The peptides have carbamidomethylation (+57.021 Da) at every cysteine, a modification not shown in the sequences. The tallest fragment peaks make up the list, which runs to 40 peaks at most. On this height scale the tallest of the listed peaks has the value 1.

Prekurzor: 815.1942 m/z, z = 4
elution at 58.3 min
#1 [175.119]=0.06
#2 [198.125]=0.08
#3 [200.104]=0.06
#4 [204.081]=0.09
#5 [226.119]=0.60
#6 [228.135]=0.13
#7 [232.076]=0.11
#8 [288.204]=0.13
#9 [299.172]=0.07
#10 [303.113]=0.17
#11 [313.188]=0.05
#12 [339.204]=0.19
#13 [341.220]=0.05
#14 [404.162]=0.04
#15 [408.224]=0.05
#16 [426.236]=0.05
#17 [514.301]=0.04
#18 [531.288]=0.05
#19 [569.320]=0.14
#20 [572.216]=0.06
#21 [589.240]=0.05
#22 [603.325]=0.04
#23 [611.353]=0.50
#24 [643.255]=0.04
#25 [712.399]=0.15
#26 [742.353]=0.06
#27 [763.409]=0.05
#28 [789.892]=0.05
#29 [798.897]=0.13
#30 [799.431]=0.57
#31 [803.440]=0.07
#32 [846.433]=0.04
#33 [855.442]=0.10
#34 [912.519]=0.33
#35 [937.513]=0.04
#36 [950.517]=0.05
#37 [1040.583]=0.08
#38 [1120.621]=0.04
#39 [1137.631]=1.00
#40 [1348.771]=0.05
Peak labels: 175.119 (y1); 288.204 (y2); 514.301 (y4); 611.353 (y5); 712.399 (y6); 799.431 (y7); 912.519 (y8); 1040.583 (y9); 1137.631 (y10); 569.320 (y10^2); 232.076 (b2); 303.113 (b3); 404.162 (b4); 589.240 (b6); 742.353 (b15^2); 798.897 (b16^2); 855.442 (b17^2); 572.216 (b6-NH3); 643.255 (b7-NH3); 789.892 (b16-H2O^2); 846.433 (b17-H2O^2); 204.081 (a2); 198.125 (int(PQ-CO)); 200.104 (int(QA)); 226.119 (int(PQ)); 228.135 (int(VQ)); 299.172 (int(VQA)); 313.188 (int(QAL)); 339.204 (int(LPQ)); 341.220 (int(LVQ)); 426.236 (int(PQIS))
Top candidate: CAATNAAGTTQSHVLLLVQALPQISTPPEIR - 0.99
PTMs: only the fixed ones | Mass error: +7.3 ppm | Explained intensity: 92% | Cleavages seen: 16 of 30 | Organism: Mus musculus

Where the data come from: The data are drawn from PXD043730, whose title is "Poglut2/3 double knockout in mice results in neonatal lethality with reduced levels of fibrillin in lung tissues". Material from Mus musculus was analysed. Proteins were digested with trypsin. Data were collected with HCD fragmentation on Q Exactive.